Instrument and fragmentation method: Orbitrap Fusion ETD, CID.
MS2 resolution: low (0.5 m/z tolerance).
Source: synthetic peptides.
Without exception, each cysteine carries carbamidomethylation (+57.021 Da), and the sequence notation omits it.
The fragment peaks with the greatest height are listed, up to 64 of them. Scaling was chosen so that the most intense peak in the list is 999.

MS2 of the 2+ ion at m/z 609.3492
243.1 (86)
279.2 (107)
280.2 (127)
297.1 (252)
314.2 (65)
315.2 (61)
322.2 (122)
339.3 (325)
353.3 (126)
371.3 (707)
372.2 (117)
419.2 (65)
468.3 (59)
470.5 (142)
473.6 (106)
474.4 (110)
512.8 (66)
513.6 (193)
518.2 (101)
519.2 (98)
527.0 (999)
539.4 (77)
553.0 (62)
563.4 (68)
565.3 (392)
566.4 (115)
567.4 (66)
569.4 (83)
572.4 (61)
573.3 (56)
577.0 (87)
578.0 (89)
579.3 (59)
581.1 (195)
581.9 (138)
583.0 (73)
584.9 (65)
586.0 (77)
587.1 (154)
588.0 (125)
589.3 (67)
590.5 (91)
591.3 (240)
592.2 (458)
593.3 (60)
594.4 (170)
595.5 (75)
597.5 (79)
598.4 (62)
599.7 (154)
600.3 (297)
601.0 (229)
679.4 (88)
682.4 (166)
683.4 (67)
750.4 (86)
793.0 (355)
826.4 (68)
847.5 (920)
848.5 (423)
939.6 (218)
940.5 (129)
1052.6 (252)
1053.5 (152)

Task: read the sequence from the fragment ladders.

The neutral mass is 1216.684 Da for the 2+ precursor at m/z 609.3492.

y ions read from the C-terminal end; the starting point is water plus a proton (19.018):
y2 279.2: +260.2 = possibly E + M, or F + L/I, or L/I + M(+15.99), or P + Y (order not shown)
y4 539.4: +260.2 = possibly E + M, or F + L/I, or L/I + M(+15.99), or P + Y (order not shown)
y6 750.4: +211.0 = possibly N + P (order not shown)
y7 847.5: +97.1 = P
End of the y ladder to MH+: 370.2 = residues not identified by this step

The b series is read from the N-terminus and starts from a proton (1.007):
b? 371.3: +370.3 = residues not identified by this step
b? 468.3: +97.0 = P
b? 565.3: +97.0 = P
b? 679.4: +114.1 = N
b? 826.4: +147.0 = F
b? 939.6: +113.2 = L/I
b? 1052.6: +113.0 = L/I
Last b -> MH+ - H2O (whole peptide): 147.1 = F

Together the steps give [370.3]PPNFLLF, with each open stretch written as its mass. L is written for L/I.

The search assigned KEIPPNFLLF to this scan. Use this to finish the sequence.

- KEI: calculated 370.222, observed 370.3
The peptide's calculated mass is 1216.686 Da.

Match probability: 99%
Annotated peaks: 527.0 -> b9(2+), 847.5 -> y7, 371.3 -> b3, 848.5 -> y7+i, 565.3 -> b5, 600.3 -> parent-18(2+), 1052.6 -> b9, 939.6 -> b8, 1053.5 -> b9+i, 940.5 -> b8+i, 353.3 -> b3-18, 372.2 -> b3+i, 566.4 -> b5+i, 279.2 -> y2, 679.4 -> b6, 750.4 -> y6, 539.4 -> y4, 826.4 -> b7, 468.3 -> b4